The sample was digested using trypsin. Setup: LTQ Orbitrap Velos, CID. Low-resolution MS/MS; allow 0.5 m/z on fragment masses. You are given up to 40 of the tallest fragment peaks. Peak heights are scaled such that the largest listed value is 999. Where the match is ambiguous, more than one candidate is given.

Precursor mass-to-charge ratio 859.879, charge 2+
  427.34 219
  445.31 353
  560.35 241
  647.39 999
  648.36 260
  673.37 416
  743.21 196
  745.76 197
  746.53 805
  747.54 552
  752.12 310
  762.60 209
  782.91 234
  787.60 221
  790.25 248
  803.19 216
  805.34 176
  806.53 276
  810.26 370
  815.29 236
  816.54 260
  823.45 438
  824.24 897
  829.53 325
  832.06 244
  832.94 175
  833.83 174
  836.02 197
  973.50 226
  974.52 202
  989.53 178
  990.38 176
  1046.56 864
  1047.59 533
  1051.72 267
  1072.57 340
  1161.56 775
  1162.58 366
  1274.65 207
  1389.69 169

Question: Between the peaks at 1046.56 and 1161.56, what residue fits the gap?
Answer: Spacing 115.00 -> aspartate (D), residue mass 115.03.

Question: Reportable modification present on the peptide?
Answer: Yes (phosphorylation on Y8).

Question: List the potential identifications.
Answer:
  TDLDLDGY(ph)VSGQEVK	confident, 99%

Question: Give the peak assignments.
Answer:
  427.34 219 b4-H2O
  445.31 353 b4
  560.35 241 y5
  647.39 999 y6
  648.36 260 y6 13C
  673.37 416 b6
  743.21 196 unassigned
  745.76 197 unassigned
  746.53 805 y7
  747.54 552 unassigned
  752.12 310 y13^2
  762.60 209 unassigned
  782.91 234 unassigned
  787.60 221 unassigned
  790.25 248 unassigned
  803.19 216 unassigned
  805.34 176 unassigned
  806.53 276 unassigned
  810.26 370 unassigned
  815.29 236 unassigned
  816.54 260 unassigned
  823.45 438 unassigned
  824.24 897 unassigned
  829.53 325 unassigned
  832.06 244 unassigned
  832.94 175 unassigned
  833.83 174 unassigned
  836.02 197 unassigned
  973.50 226 b8
  974.52 202 unassigned
  989.53 178 y8
  990.38 176 unassigned
  1046.56 864 y9
  1047.59 533 y9 13C
  1051.72 267 unassigned
  1072.57 340 b9
  1161.56 775 y10
  1162.58 366 y10 13C
  1274.65 207 y11
  1389.69 169 y12

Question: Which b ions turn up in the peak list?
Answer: b4, b6, b8 and b9.